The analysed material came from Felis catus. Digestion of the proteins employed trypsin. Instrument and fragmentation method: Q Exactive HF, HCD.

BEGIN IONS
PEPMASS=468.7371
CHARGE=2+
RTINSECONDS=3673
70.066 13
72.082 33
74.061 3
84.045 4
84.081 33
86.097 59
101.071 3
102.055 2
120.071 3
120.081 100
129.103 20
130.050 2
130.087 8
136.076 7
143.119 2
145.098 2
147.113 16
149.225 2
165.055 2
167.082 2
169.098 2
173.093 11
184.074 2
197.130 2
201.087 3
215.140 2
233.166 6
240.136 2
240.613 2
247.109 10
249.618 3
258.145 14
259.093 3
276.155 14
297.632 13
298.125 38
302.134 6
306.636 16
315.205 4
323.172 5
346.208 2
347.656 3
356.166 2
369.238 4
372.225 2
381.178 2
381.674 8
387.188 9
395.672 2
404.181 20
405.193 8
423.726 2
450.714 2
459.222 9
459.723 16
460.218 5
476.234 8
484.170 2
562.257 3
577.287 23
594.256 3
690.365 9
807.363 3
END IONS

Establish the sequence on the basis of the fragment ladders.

Taking the precursor at m/z 468.7371 with its charge of 2+, we get a neutral mass of 935.460 Da.

From a start of water plus a proton (19.018), the y ions read from the C-terminal end:
y1 147.113: +128.095 = K
y2 276.155: +129.042 = E
y3 405.193: +129.038 = E
y4 476.234: +71.041 = A
y5 577.287: +101.053 = T
y6 690.365: +113.078 = L/I
Between the last y ion and the whole peptide (MH+): 246.10 = perhaps M(+15.99) + V (order unknown)

What the steps support is {246.10}LTAEEK; they leave the rest open. Each L may be isoleucine.

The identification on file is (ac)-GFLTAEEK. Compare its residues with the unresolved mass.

246.10: (ac)-GF, 246.100 by calculation
Total: 935.460 Da calculated, 935.460 Da from the precursor.

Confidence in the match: high, 99%
Fragment annotation: y_1 +K (147.113), y_2 +E (276.155), y_3 +E (405.193), y_4 +A (476.234), y_5 +T (577.287), y_6 +L (690.365), b_2 +(ac)-GF (247.109), y_1-18 (129.103), y_1-17 (130.087), y_2-18 (258.145), y_3-18 (387.188), prec-18(2+) (459.723), prec-17(2+) (460.218), internal TA-28 (145.098), internal TA (173.093), internal LT-18 (197.130), internal AE (201.087), internal LT (215.140), internal EE (259.093), internal TAE (302.134), Imm-T (74.061), Imm-E-18 (84.045), Imm-K-17 (84.081), Imm-L/I (86.097), Imm-E (102.055), Imm-F (120.081)